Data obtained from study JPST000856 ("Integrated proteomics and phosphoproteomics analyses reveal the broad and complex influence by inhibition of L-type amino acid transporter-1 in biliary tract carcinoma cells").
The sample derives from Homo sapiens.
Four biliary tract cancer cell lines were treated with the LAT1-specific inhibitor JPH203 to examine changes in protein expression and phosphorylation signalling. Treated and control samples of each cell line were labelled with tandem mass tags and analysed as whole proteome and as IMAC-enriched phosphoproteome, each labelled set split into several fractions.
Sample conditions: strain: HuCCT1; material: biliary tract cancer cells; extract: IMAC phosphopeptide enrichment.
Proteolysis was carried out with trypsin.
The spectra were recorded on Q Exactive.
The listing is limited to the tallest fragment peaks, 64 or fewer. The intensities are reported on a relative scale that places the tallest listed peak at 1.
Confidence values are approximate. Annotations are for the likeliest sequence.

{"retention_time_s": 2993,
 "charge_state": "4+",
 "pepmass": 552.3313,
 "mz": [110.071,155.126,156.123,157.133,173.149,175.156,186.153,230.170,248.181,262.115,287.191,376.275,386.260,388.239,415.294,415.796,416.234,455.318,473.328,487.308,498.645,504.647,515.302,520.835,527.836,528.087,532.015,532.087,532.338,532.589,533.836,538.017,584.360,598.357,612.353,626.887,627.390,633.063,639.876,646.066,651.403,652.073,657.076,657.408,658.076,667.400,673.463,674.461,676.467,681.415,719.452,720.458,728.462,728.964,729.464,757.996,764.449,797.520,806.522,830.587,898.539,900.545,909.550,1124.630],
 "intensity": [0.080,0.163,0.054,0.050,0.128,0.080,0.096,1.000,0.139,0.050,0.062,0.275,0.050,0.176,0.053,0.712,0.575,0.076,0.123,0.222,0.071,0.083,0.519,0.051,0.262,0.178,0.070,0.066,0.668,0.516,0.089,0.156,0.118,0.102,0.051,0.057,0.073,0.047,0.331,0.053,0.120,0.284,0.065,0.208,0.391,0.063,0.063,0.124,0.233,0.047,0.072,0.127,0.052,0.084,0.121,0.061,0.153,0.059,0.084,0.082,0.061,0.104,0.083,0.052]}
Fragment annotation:
376.28 y1+ +K[+229.1629]
830.59 y3+ +PK[+229.1629]
415.80 y3++
287.19 b1+ +[+229.1629]-G
416.23 b2+ +E
515.30 b3+ +V
612.35 b4+ +P
533.84 b6++ +PK[+229.1629]
598.36 b7++ +E
797.52 y8-H3PO4++
639.88 b8-H3PO4++
388.24 a2+
487.31 a3+
584.36 a4+
527.84 prec-H3PO4++++
681.42 internal PPK[+229.1629]E
230.17 tag ion
528.09 prec-H3PO4++++ 13C
Top candidate: [+229.1629]-GEVPPK[+229.1629]ET[+79.9663]PK[+229.1629]K[+229.1629]
Reliability: 0.98
Calculated mass: 2205.2945 Da; Mass error: +0.7 ppm; Matched intensity: 46%; Backbone bonds with an ion: 8 of 10; Protein match: MARCKS-related protein (MARCKSL1, P49006); Observed mass: 2205.296 Da; Stretches of unproven order: P5-K6, P9-K10